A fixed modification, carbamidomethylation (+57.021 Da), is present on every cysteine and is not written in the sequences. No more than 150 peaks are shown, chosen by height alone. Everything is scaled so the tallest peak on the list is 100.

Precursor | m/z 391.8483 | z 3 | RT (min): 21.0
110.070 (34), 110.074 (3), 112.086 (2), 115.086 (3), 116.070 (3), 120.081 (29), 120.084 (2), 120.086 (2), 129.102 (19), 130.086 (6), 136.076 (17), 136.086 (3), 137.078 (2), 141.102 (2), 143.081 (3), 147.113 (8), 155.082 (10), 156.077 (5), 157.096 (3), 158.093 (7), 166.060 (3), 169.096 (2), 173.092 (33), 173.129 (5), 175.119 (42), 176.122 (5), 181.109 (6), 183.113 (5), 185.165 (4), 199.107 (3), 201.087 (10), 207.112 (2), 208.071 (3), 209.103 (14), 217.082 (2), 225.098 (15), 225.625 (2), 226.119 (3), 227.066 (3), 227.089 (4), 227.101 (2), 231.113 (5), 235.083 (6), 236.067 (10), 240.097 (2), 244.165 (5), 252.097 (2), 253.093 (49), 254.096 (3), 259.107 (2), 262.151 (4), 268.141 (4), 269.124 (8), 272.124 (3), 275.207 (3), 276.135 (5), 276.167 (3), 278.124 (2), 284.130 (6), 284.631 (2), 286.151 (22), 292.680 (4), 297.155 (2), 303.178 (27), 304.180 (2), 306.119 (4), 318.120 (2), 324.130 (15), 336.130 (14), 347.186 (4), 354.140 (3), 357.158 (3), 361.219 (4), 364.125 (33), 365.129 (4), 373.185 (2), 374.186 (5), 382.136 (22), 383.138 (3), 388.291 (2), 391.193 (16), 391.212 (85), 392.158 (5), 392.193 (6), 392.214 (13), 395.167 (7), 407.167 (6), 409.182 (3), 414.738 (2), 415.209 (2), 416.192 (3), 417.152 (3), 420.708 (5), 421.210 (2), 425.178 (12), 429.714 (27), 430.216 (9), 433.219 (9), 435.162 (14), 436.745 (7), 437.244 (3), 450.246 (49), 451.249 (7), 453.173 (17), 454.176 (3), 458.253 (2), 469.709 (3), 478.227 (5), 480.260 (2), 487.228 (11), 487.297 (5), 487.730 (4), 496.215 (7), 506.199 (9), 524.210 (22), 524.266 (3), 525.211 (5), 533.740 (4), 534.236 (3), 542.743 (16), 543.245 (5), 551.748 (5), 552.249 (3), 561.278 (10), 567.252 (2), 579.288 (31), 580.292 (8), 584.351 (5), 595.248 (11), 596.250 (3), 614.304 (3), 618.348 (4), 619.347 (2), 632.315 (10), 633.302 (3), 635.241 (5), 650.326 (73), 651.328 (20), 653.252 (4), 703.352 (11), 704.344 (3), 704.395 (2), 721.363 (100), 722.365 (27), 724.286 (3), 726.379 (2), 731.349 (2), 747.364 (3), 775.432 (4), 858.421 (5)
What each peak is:
175.119,y1
303.178,y2
450.246,y3
225.625,y3^2
579.288,y4
650.326,y5
721.363,y6
858.421,y7
429.714,y7^2
487.228,y8^2
551.748,y9^2
201.087,b2
453.173,b4
227.089,b4^2
524.210,b5
595.248,b6
724.286,b7
158.093,y1-NH3
286.151,y2-NH3
433.219,y3-NH3
561.278,y4-H2O
632.315,y5-H2O
633.302,y5-NH3
703.352,y6-H2O
420.708,y7-H2O^2
478.227,y8-H2O^2
542.743,y9-H2O^2
435.162,b4-H2O
506.199,b5-H2O
173.092,a2
425.178,a4
496.215,a5
567.252,a6
115.086,AA-CO internal
143.081,AA internal
181.109,HA-CO internal
209.103,HA internal
225.098,DH-CO internal
253.093,DH internal
272.124,AAE internal
276.135,FQ internal
324.130,DHA internal
364.125,EDH-H2O internal
382.136,EDH internal
395.167,DHAA internal
409.182,HAAE internal
110.070,imm. H
112.086,imm. R-NH3
120.081,imm. F
176.122,y1 13C
254.096,DH internal 13C
304.180,y2 13C
365.129,EDH-H2O internal 13C
383.138,EDH internal 13C
421.210,y7-H2O^2 13C
430.216,y7^2 13C
451.249,y3 13C
454.176,b4 13C
487.730,y8^2 13C
525.211,b5 13C
543.245,y9-H2O^2 13C
552.249,y9^2 13C
580.292,y4 13C
596.250,b6 13C
651.328,y5 13C
722.365,y6 13C
Ranked matches:
1. AEDHAAEFQR (0.99)
Modified residues: none; Error: +1.7 ppm; Share of listed intensity explained: 68%; From protein: Laminin subunit alpha-1 (LAMA1, P25391); Protein's organism: Homo sapiens; Order not fixed by the main ion series: none

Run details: Source species: Homo sapiens. Experimental condition: clinical group: histologically normal; time: adult; material: testis; extract: basic reversed-phase peptide fractionation; method: basic reversed-phase fractionation, LTQ Orbitrap Elite; fraction: 10. Peptides were generated by digestion with trypsin. Fragmented using HCD.